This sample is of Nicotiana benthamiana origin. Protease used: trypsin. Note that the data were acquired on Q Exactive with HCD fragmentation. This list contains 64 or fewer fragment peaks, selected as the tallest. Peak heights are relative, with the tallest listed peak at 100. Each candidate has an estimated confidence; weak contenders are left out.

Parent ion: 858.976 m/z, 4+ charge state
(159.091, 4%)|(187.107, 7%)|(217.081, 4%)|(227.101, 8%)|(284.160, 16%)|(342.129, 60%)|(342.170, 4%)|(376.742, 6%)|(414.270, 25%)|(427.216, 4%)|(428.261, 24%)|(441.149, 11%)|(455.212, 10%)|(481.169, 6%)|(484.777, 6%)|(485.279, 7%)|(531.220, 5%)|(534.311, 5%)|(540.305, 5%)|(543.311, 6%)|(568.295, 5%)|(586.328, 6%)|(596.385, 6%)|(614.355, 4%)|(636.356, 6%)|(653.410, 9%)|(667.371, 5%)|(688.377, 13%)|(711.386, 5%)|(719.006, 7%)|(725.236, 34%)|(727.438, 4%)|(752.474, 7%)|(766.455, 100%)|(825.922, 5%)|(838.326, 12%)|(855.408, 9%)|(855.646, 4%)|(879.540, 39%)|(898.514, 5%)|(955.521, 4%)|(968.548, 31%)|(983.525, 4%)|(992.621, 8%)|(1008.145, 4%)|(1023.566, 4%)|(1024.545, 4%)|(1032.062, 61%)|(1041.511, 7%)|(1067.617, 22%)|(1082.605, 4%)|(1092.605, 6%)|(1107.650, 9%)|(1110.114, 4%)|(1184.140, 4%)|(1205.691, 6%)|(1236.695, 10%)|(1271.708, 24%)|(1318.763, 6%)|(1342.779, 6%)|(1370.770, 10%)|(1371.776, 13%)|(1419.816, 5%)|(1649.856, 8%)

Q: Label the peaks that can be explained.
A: y19^2+ 1032.062, b9 968.548, y4 414.270, b12 1271.708, b10 1067.617, b13 M+1 1371.776, y19^3+ 688.377, b13 1370.770, b6 653.410, b9^2+ M+1 485.279, b7 752.474, b12^2+ 636.356, b7^2+ 376.742, y11 1205.691, y10 1092.605, b9^2+ 484.777, y12 1318.763, y5 543.311, b5 596.385, a13 1342.779, y13 1419.816, int. PGDFN 531.220, b10^2+ 534.311, y21^2+ 1110.114, y18^2+ 983.525, y6 614.355, y7 727.438

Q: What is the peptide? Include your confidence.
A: RLVQVGVTDVFGVPGDFNLTLLDHLIAEPGLK
Posterior probability: 0.99
Other possibilities: none in contention